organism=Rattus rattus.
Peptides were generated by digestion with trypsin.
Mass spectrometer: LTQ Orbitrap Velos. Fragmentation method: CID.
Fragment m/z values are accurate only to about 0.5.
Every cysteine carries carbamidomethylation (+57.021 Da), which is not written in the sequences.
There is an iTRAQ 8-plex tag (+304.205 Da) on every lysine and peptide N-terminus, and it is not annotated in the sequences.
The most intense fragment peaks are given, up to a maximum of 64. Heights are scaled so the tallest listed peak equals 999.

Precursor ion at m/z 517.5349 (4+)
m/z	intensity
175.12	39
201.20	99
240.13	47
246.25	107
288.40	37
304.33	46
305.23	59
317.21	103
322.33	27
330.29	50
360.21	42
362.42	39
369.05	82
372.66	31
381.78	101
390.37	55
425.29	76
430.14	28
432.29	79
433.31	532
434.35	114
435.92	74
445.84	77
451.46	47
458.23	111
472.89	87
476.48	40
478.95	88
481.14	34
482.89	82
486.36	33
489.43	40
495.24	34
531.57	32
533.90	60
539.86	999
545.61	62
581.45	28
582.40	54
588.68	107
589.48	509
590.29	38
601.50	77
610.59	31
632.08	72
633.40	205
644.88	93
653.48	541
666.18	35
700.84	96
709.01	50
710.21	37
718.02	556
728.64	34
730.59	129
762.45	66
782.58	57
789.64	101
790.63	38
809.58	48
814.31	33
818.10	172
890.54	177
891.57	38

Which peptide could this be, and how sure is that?
QAEEQVNDLKER
Match confidence: 0.99

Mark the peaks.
{"175.12": "y1+", "304.33": "y2+", "369.05": "y3++", "482.89": "y5++", "539.86": "y6++", "589.48": "y7++", "653.48": "y8++", "718.02": "y9++", "782.58": "y10++", "818.10": "y11++", "433.31": "b1+", "633.40": "b3+", "317.21": "b3++", "762.45": "b4+", "381.78": "b4++", "890.54": "b5+", "434.35": "b1+ isotope", "891.57": "b5+ isotope"}

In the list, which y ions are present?
y1, y2, y3, y5, y6, y7, y8, y9, y10 and y11.

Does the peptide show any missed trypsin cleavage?
Cleavage did not occur after K10; the total is 1.

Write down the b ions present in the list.
b1, b3, b4 and b5.

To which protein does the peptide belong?
Nucleoprotein TPR (Tpr, F1MA98, Rattus norvegicus), residues 943 to 954.